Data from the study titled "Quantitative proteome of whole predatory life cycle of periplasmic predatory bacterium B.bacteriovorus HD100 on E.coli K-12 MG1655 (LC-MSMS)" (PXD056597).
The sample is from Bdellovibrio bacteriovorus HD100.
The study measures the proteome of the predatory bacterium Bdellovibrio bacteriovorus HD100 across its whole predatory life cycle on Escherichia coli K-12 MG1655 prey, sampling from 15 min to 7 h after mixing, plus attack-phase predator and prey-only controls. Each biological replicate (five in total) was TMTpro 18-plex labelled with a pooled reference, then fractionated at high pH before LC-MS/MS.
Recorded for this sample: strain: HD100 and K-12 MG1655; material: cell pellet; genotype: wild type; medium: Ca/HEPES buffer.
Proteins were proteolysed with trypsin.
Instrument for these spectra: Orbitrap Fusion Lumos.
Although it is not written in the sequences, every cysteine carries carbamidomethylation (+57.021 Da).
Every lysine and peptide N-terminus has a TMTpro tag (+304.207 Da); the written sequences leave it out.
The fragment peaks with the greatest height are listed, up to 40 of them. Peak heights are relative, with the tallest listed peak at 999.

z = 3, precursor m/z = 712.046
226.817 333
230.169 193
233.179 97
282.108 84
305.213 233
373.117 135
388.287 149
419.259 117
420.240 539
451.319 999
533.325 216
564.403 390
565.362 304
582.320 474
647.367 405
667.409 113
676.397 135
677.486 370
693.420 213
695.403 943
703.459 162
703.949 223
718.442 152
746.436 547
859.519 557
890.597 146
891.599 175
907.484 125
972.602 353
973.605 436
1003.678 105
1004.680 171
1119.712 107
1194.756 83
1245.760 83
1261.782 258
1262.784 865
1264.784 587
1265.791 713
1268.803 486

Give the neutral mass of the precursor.
2133.116 Da, obtained as 3 × (m/z − 1.00728).

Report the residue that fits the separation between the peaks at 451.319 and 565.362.
The residue matching the gap of 114.043 is asparagine (N), residue mass 114.043.

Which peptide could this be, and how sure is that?
NYLPDCFNIQNK - 0.99

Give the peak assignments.
tag ion = 305.213, int PDC = 373.117, b1 = 419.259, y1 = 451.319, y2 = 565.362, b2 = 582.320, a3 = 667.409, y3-NH3 = 676.397, y3 = 693.420, b3 = 695.403, b5 = 907.484

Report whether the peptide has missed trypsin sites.
No missed cleavages.

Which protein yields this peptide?
uroporphyrinogen decarboxylase (hemE, Q6MHT6), residues 258 to 269.

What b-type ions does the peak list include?
b1, b2, b3 and b5.